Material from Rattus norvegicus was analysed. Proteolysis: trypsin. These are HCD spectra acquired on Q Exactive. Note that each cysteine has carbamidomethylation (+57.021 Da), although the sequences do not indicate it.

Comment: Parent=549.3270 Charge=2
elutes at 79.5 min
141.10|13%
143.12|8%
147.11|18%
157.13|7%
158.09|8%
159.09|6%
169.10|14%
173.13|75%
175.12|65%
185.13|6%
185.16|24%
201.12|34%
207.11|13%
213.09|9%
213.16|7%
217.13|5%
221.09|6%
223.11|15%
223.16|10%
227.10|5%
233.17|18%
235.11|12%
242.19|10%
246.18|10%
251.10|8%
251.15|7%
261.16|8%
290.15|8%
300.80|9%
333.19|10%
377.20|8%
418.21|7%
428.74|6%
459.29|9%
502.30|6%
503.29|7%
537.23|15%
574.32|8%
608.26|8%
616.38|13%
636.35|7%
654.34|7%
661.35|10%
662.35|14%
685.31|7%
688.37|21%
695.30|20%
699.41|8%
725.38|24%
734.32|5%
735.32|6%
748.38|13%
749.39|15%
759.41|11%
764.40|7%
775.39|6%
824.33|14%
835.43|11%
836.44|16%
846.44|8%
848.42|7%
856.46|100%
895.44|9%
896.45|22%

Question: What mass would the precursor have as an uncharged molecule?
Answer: From (m/z − 1.00728) × 2 we get 1096.639 Da.

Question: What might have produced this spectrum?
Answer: {"LKPAWVLDR": "99%"}

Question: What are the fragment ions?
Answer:
y1-17	158.09
imm. W	159.09
y1	175.12
b2	242.19
y2	290.15
y7^2	428.74
y4	502.30
y5	688.37
y6	759.41
y7	856.46